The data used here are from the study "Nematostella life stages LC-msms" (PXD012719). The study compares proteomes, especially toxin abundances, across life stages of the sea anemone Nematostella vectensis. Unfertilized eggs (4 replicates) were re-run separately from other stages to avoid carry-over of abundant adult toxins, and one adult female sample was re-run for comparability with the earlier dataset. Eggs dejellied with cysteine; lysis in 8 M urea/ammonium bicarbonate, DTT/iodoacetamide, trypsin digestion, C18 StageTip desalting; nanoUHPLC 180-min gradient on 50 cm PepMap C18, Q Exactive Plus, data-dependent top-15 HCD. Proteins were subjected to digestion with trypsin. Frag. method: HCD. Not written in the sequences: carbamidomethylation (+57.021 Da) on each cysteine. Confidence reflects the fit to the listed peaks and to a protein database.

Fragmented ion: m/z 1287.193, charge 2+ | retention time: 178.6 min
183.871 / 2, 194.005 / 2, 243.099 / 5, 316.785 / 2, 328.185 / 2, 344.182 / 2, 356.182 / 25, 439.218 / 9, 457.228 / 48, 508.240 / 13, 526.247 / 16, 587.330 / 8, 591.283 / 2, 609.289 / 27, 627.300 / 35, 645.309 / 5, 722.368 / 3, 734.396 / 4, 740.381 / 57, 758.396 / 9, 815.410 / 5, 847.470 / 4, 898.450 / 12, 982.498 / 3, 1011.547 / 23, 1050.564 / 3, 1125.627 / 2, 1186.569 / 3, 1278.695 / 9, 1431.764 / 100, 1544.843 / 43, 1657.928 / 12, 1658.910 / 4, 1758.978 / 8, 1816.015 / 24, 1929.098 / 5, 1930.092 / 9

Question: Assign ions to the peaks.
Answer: 243.099 b2, 328.185 a3, 344.182 int. ELT, 356.182 b3, 439.218 b4-H2O, 457.228 b4, 526.247 b5-H2O, 587.330 y5, 627.300 b6-H2O, 645.309 b6, 734.396 y6, 740.381 b7-H2O, 758.396 b7, 815.410 b8, 847.470 y7, 898.450 b9-H2O, 1011.547 b10-H2O, 1050.564 y20-NH3^2, 1278.695 prec-NH3^2, 1431.764 y13, 1544.843 y14, 1657.928 y15, 1758.978 y16, 1816.015 y17, 1929.098 y18, 1930.092 y18 13C

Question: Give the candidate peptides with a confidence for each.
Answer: [Acetyl]-AELTSTLGTIIPTALSDIFHGFVK
Certainty: 99%
Lower-ranked matches: none